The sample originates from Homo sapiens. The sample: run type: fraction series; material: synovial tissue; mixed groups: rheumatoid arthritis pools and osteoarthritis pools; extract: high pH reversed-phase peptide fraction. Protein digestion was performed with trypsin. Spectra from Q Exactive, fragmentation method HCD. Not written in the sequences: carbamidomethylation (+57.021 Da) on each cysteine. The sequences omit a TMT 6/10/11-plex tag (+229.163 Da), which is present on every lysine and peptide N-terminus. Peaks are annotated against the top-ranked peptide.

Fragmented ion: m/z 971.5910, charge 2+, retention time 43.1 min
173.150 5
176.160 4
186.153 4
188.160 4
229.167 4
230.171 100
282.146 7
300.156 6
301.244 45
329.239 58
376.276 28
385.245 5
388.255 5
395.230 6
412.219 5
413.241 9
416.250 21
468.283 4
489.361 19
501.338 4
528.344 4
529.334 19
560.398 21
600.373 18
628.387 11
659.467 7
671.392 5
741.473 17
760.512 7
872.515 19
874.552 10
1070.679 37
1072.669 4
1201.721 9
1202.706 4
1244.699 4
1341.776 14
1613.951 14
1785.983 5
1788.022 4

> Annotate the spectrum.
m/z 376.276: y1 +K
m/z 489.361: y2 +L
m/z 560.398: y3 +A
m/z 659.467: y4 +V
m/z 760.512: y5 +T
m/z 874.552: y6 +N
m/z 1070.679: y8 +PV
m/z 1201.721: y9 +M
m/z 1613.951: y13
m/z 329.239: b1 +V
m/z 628.387: b4 +PTT
m/z 741.473: b5 +L
m/z 872.515: b6 +M
m/z 301.244: a1
m/z 282.146: PTT-H2O internal
m/z 300.156: PTT internal
m/z 385.245: TVAL internal
m/z 412.219: PVNT internal
m/z 413.241: PTTL internal
m/z 230.171: intact tag

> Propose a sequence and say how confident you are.
VPTTLMPVNTVALK
How sure: 99%

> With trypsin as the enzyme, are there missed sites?
None were missed.

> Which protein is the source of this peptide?
Mitochondrial antiviral-signaling protein (MAVS, Q7Z434), residues 298 to 311.